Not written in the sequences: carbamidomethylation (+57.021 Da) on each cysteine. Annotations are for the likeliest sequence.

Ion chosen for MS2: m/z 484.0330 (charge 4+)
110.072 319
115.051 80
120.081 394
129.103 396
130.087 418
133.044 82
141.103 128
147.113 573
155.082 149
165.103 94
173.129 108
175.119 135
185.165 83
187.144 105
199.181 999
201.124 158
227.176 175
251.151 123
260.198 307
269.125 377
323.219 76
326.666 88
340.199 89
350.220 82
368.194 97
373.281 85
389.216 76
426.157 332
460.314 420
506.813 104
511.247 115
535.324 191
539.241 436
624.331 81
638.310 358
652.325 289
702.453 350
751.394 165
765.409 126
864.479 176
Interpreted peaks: {"H immonium": 110.072, "y1-H2O": 129.103, "y1-NH3": 130.087, "C(cam) immonium": 133.044, "y1": 147.113, "internal-PG": 155.082, "internal-SL-CO": 173.129, "y3++": 187.144, "a2": 199.181, "internal-SL": 201.124, "b2": 227.176, "internal-HI": 251.151, "y2": 260.198, "internal-PGN": 269.125, "b5++": 326.666, "internal-HIV": 350.220, "internal-VPGN": 368.194, "y3": 373.281, "internal-CQH": 426.157, "y4": 460.314, "y9++": 535.324, "internal-ICQH": 539.241, "a5": 624.331, "b5": 652.325, "y5": 702.453, "b6": 765.409, "b7": 864.479}
Proposed peptide: LICQHIVPGNVK[+114.0429]SLLK - very strong, 99%
Monoisotopic mass: 1932.0979 Da; Mass error: +2.6 ppm; Share of listed intensity explained: 79%; Bonds covered: 9 of 15; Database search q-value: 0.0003; Taxon: Homo sapiens; Precursor neutral mass: 1932.103 Da

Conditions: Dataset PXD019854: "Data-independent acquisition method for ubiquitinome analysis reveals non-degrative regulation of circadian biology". In terms of species, the sample is from Homo sapiens. Recorded for this sample: strain: U2OS; material: cells; treatment: MG132 (proteasome inhibitor); dose: 10 µM; time: 4 h; medium: DMEM with 10% fetal bovine serum; extract: diGly (K-ε-GG) antibody enrichment; fraction: pool P2. Proteolysis: trypsin. Recorded with HCD fragmentation (instrument: Q Exactive).